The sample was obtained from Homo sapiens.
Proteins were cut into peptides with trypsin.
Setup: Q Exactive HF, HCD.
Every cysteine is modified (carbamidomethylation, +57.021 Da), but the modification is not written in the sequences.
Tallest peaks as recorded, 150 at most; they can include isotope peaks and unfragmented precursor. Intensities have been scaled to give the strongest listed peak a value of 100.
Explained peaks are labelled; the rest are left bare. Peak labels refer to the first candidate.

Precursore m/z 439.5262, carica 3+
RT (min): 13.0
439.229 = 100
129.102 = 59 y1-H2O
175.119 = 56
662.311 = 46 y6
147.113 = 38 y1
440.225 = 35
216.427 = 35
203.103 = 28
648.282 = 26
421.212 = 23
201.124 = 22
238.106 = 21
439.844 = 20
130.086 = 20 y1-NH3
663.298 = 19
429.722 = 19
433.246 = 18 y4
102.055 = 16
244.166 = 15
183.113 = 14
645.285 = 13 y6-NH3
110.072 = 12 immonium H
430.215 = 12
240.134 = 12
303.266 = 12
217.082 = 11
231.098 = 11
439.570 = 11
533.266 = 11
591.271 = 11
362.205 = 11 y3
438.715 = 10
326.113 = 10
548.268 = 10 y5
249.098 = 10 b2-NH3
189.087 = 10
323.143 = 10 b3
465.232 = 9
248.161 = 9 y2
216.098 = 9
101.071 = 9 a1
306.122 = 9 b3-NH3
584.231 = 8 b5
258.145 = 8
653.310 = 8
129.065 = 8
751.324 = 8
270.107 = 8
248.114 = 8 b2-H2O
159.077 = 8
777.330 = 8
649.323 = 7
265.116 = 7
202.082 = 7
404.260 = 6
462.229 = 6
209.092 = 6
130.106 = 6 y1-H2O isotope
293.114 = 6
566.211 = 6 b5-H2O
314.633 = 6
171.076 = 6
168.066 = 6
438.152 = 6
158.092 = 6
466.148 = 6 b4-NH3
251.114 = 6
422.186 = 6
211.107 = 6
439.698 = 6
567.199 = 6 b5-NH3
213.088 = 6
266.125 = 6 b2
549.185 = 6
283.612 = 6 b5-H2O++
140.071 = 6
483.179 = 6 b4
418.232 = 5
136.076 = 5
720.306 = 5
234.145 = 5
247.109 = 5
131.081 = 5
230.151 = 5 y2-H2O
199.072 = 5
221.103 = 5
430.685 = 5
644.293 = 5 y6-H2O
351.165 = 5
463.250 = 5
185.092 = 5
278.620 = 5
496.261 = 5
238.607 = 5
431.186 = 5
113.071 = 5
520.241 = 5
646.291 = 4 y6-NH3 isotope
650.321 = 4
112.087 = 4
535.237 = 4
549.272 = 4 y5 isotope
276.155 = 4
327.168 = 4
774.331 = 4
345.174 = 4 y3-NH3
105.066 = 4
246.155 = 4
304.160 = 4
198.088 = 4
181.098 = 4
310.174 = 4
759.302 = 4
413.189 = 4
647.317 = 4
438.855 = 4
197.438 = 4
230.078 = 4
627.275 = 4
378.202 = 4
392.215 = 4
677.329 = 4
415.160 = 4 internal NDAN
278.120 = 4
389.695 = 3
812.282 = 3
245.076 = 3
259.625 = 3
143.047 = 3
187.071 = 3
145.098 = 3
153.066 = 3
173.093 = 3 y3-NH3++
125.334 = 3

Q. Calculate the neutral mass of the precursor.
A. Mass (neutral) 1315.557 Da, computed as (m/z − 1.00728) × 3.

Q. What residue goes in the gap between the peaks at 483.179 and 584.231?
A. The residue matching the gap of 101.052 is threonine (T), residue mass 101.048.

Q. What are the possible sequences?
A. {"QHGCTANDANTK": "very strong"}

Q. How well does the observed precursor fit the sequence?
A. The expected m/z is 439.5264, making the error -0.6 ppm.

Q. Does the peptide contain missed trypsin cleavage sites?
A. No site was missed.

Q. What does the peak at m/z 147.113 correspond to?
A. Identity of m/z 147.113: y1 - the last residue (K), charge 1+.

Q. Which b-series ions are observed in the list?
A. b2, b3, b4 and b5.